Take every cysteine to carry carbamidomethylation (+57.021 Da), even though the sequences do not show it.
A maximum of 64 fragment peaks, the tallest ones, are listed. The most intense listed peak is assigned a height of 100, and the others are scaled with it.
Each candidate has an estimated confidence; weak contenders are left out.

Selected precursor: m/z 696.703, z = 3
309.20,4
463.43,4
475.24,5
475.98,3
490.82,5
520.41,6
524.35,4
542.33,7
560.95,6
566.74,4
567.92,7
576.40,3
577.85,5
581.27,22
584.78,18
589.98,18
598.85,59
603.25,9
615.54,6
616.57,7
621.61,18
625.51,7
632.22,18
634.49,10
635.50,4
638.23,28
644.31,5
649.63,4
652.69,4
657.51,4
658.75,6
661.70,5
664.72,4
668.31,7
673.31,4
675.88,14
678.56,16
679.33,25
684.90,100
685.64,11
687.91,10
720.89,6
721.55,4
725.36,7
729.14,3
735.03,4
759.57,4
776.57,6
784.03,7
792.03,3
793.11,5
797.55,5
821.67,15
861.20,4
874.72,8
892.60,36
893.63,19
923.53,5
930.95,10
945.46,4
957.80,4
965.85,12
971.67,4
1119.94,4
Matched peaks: 520.41 (y4) | 621.61 (y5) | 821.67 (y7) | 892.60 (y8) | 1119.94 (y10) | 793.11 (y14++) | 965.85 (y17++) | 542.33 (b10++) | 598.85 (b11++) | 634.49 (b12++) | 684.90 (b13++) | 971.67 (b18++) | 874.72 (y8-H2O) | 589.98 (b11-H2O++) | 675.88 (b13-H2O++) | 893.63 (y8 isotope)
Proposed sequence: ASTDESLHQNIATVTFIIK
Match confidence: confident, 99%
Modifications: none | Calculated mass: 2087.0899 Da | Cleavages seen: 10 of 18 | Residues whose order the peaks leave open: A1-S2, T3-E5, S6-Q9, F16-I18

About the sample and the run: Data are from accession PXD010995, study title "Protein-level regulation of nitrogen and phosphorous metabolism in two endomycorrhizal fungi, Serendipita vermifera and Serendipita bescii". Species of origin: Serendipita vermifera MAFF 305830. Sample conditions: method: 2D LC-MS/MS, LTQ Orbitrap. The proteins had been digested by trypsin. MS2 resolution: low (0.5 m/z tolerance).